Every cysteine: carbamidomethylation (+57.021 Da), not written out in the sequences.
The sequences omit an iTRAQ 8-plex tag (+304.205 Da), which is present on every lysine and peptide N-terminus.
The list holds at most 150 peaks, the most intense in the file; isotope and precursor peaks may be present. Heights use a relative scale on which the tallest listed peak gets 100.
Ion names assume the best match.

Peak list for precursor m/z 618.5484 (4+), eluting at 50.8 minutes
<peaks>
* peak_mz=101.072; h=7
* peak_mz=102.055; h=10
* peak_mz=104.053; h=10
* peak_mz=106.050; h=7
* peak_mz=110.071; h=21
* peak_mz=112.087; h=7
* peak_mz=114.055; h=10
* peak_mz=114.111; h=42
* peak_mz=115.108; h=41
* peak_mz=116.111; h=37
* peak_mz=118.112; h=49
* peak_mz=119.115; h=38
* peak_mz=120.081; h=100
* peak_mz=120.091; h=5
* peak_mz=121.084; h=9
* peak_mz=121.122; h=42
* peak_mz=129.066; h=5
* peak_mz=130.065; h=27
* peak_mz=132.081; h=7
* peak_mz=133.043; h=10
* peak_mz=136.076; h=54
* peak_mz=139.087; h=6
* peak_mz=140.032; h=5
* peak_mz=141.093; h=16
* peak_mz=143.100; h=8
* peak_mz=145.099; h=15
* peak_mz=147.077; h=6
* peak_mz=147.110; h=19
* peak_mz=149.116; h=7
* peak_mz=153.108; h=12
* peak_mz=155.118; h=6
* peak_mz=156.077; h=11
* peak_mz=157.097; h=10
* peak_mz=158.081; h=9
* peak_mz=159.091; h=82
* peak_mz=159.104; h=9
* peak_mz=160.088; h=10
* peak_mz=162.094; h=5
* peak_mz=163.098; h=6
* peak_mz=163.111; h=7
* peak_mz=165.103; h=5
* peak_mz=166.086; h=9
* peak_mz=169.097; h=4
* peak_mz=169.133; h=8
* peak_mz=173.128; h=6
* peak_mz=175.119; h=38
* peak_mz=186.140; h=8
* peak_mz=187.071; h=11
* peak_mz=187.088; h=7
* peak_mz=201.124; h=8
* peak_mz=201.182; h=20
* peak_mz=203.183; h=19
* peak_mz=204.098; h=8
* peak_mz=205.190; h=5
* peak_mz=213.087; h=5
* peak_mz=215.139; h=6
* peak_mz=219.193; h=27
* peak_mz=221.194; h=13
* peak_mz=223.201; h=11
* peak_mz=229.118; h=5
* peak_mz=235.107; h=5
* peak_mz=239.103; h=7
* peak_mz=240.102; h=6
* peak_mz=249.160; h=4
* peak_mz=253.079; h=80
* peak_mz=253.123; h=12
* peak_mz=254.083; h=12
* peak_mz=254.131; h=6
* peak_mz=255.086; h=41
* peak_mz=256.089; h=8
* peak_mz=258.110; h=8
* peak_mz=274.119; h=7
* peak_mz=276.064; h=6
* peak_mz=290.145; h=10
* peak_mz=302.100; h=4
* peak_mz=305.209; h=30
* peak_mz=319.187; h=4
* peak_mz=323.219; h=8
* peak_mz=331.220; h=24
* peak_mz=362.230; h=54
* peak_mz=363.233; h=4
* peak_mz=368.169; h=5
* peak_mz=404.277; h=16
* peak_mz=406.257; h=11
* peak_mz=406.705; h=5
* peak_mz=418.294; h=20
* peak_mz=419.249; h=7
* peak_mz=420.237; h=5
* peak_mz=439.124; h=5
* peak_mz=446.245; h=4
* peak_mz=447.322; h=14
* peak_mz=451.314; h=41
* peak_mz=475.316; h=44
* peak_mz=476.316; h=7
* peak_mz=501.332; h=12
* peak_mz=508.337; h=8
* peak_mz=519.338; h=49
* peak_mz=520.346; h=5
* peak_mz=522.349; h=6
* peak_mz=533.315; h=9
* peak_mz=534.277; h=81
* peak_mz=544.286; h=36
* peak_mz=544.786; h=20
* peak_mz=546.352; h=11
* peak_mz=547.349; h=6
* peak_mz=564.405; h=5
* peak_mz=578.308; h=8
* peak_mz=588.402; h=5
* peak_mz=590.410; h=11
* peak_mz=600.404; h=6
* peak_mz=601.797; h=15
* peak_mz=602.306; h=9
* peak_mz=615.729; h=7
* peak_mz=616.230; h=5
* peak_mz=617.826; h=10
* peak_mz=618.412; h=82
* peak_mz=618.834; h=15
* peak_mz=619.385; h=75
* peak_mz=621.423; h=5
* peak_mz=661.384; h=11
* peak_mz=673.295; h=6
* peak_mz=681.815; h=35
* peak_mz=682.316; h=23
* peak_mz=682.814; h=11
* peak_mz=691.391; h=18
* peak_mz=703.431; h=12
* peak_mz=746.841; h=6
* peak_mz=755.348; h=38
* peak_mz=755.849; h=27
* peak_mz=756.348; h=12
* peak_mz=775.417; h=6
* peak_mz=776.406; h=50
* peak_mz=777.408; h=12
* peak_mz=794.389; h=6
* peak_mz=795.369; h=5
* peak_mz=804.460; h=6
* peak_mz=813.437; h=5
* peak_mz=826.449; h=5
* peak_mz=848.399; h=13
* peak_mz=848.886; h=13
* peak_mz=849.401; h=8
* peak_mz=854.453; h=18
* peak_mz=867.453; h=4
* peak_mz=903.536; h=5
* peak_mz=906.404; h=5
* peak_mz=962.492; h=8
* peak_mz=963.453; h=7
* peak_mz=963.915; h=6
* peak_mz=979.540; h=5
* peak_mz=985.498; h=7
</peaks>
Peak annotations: 175.119 (y1 +R), 331.220 (y2 +R), 446.245 (y3 +D), 544.286 (y8 2+), 601.797 (y9 2+ +D), 681.815 (y10 2+ +C), 755.348 (y11 2+ +F), 848.399 (y12 2+ +W), 362.230 (b1 +G), 475.316 (b2 +I), 546.352 (b3 +A), 661.384 (b4 +D), 776.406 (b5 +D), 962.492 (b6 +W), 794.389 (y6-NH3), 673.295 (y10-NH3 2+), 746.841 (y11-NH3 2+), 447.322 (a2), 302.100 (int ADD), 102.055 (imm E), 110.071 (imm H), 112.087 (imm R-NH3), 133.043 (imm C(cam)), 136.076 (imm Y), 159.091 (imm W), 114.111 (reporter ion), 115.108 (reporter ion), 116.111 (reporter ion), 118.112 (reporter ion), 119.115 (reporter ion), 121.122 (reporter ion), 363.233 (b1 13C), 476.316 (b2 13C), 544.786 (y8 2+ 13C), 682.316 (y10 2+ 13C), 682.814 (y10 2+ 13C2), 755.849 (y11 2+ 13C), 756.348 (y11 2+ 13C2), 777.408 (b5 13C)
Putative peptide: GIADDWFCDYIHVEDRR
Conf.: 99%
PTMs: only the fixed ones | Explained intensity: 40% | Protein: 8-lipoxygenase (C7M84_000463, A0A423TWI3) | Residues: 78-94 | Organism: Penaeus vannamei | Neutral mass: 2470.164 Da | Residues whose order the peaks leave open: Y10-E14

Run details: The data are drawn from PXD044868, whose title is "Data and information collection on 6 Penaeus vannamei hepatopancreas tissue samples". Sample source (organism): Penaeus vannamei. Conditions of this sample: material: hepatopancreas; treatment: white spot syndrome virus infection; time: 12 h post infection. Enzymatic digestion was performed using trypsin. The instrument used was Q Exactive HF.